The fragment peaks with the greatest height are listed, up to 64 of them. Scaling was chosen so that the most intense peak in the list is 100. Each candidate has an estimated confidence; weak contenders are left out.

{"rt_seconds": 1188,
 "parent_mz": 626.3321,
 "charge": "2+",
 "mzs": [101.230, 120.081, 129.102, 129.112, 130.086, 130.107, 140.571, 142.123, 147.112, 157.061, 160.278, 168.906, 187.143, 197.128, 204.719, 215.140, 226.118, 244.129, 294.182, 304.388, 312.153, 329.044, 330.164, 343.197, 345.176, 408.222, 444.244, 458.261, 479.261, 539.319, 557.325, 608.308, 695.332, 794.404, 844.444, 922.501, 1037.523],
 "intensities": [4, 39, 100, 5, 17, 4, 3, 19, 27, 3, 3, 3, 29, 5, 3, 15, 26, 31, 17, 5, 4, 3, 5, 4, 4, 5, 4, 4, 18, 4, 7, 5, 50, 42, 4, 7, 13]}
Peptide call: LTDKVSEANFK
Posterior probability: 0.99
Chemical formula: C55H90N14O19; Precursor error: -0.8 ppm; Backbone bonds with an ion: 9 of 10; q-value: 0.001; Precursor neutral mass: 1250.650 Da; Residues the ladder does not order: L1-T2
Fragment matches:
  147.112 y1
  294.182 y2
  408.222 y3
  479.261 y4
  608.308 y5
  695.332 y6
  794.404 y7
  922.501 y8
  1037.523 y9
  215.140 b2
  330.164 b3
  458.261 b4
  557.325 b5
  844.444 b8
  129.102 y1-H2O
  130.086 y1-NH3
  197.128 b2-H2O
  312.153 b3-H2O
  539.319 b5-H2O
  187.143 a2
  244.129 int. DK
  343.197 int. DKV
  345.176 int. TDK
  444.244 int. TDKV
  120.081 F immonium
  130.107 y1-H2O isotope

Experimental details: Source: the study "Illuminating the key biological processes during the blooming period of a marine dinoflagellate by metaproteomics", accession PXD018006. Origin (species): Prorocentrum donghaiense. Recorded for this sample: material: cells (field phytoplankton); setting: coastal sea, dinoflagellate bloom area; extract: tryptic peptides, high-pH reversed-phase fraction. Proteolytic enzyme: trypsin. Fragmentation: HCD; instrument: Q Exactive HF.